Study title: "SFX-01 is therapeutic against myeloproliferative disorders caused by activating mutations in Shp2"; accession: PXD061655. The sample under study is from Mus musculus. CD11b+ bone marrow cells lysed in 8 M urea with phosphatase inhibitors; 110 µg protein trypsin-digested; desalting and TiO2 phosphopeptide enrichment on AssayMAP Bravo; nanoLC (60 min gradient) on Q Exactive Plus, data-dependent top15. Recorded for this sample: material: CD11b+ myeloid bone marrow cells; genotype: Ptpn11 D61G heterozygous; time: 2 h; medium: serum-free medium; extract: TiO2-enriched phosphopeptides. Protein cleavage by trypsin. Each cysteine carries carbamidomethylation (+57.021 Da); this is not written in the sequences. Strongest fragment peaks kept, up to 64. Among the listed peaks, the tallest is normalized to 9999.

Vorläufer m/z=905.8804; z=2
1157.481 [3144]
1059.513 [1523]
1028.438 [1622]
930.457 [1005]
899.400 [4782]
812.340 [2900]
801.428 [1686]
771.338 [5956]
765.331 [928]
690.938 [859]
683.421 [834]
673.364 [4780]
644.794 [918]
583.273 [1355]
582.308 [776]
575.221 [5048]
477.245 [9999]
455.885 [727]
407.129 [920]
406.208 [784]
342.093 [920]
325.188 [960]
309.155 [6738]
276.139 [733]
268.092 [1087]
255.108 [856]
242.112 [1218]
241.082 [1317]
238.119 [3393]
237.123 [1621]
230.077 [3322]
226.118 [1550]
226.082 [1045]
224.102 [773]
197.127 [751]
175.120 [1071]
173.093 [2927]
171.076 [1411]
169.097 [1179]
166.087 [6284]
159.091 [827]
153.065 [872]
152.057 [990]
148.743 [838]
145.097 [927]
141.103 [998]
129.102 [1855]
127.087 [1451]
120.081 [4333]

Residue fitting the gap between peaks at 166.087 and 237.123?
gap=71.036; residue=alanine (A); residue mass=71.037

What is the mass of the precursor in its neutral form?
Using (m/z − 1.00728) × 2, the mass is 1809.746 Da.

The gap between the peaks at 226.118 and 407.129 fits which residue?
The residue mass of threonine (T) with phosphorylation is 181.014, which matches the gap of 181.011.

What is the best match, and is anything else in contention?
APGT[+79.9663]PAPVQEENDSTAF (near certain)

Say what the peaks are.
immonium F 120.08 | a2 141.10 | int TA-CO 145.10 | y1 166.09 | b2 169.10 | int TA 173.09 | int PV 197.13 | b3 226.12 | int ND 230.08 | y2 237.12 | b4-H3PO4 309.16 | int PVQ 325.19 | b5-H3PO4 406.21 | b4 407.13 | b6-H3PO4 477.25 | b6 575.22 | int PVQEE 583.27 | b8-H3PO4 673.36 | b8 771.34 | b9-H3PO4 801.43 | b9 899.40 | b10-H3PO4 930.46 | b10 1028.44 | b11-H3PO4 1059.51 | b11 1157.48